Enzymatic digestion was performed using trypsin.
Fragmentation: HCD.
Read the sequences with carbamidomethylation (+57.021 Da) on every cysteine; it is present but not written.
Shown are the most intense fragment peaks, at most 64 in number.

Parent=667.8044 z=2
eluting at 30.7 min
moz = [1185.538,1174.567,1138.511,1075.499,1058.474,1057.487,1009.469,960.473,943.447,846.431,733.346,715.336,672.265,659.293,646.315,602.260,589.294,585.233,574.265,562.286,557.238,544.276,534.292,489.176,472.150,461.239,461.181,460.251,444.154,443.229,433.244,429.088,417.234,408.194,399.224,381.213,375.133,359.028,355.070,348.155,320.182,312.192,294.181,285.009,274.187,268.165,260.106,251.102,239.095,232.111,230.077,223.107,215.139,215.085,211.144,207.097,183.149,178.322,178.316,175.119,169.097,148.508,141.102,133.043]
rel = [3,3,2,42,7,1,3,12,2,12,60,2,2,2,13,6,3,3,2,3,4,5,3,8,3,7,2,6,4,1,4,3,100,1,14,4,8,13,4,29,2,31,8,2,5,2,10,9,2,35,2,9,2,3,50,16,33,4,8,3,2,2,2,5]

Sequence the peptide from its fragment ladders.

The precursor sits at m/z 667.8044 with charge 2+, so the neutral mass is 1333.594 Da.

Start at 19.018 (water plus a proton) and follow the y series from the C-terminus:
y1 175.119: +156.101 = R
y2 274.187: +99.068 = V
y 460.251: +186.064 = possibly W, or A + D, or E + G
y 589.294: +129.043 = E
y 646.315: +57.021 = G
y 733.346: +87.031 = S
y 846.431: +113.085 = L/I
y 960.473: +114.042 = N
y 1075.499: +115.026 = D
y 1174.567: +99.068 = V
Final y -> MH+: 160.03 = C(+57.02)

b series, read from the N-terminus, beginning at a proton (1.007):
b2 260.106: +259.099 = possibly C(+57.02) + V, or M + Q
b3 375.133: +115.027 = D
b4 489.176: +114.043 = N
b5 602.260: +113.084 = L/I

From these steps alone: CVDNLSGE[gap 186.064]VR. I and L are not distinguished.

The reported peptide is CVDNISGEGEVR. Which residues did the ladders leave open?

GE accounts for the 186.064 gap (calc. 186.064).
Calculated mass 1333.593 Da; observed 1333.594 Da.

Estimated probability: 0.99
Fragment assignments:
133.043 → a1
175.119 → y1
232.111 → a2
260.106 → b2
274.187 → y2
375.133 → b3
443.229 → y4-NH3
460.251 → y4
461.181 → a4
472.150 → b4-NH3
489.176 → b4
574.265 → a5
585.233 → b5-NH3
589.294 → y5
602.260 → b5
646.315 → y6
659.293 → p-NH3++
672.265 → b6-NH3
715.336 → y7-H2O
733.346 → y7
846.431 → y8
943.447 → y9-NH3
960.473 → y9
1057.487 → y10-H2O
1058.474 → y10-NH3
1075.499 → y10
1174.567 → y11